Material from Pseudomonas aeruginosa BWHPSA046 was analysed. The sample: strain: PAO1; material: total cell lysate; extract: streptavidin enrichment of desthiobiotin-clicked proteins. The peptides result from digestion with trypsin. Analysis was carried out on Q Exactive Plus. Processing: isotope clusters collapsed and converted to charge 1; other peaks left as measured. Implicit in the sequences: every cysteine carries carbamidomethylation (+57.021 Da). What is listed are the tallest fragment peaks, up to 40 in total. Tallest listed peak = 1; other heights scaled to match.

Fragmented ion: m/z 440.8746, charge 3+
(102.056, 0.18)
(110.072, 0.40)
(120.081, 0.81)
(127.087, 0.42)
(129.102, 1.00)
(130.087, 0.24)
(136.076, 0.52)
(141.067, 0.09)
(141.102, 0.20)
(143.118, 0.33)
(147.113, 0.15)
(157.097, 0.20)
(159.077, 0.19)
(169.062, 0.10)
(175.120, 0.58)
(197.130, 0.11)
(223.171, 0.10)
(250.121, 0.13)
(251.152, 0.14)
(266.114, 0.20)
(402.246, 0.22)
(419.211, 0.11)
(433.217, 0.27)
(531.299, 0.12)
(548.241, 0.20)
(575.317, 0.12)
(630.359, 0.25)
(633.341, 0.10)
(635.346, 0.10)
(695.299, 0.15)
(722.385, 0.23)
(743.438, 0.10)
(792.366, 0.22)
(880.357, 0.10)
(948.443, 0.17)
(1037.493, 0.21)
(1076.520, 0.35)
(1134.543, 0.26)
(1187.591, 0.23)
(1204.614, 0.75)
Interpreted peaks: y1-H2O = 129.102 | F immonium = 120.081 | y10 = 1134.543 | y1-NH3 = 130.087 | y6 = 722.385 | y9 = 1037.493 | b3-H2O = 266.114 | a2 = 159.077 | a1 = 102.056 | y8-H2O = 948.443 | y1 = 147.113 | y5 = 575.317 | y7 2+ = 419.211 | b2-H2O = 169.062
Sequence: EGPAEDFGNKEK
Confidence in the match: very high, 99%
Mods: none
Elemental formula: C56H85N15O22
Theoretical neutral mass: 1319.5994 Da
Matched intensity: 38%
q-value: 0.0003
Organism: Pseudomonas aeruginosa
Neutral mass: 1319.602 Da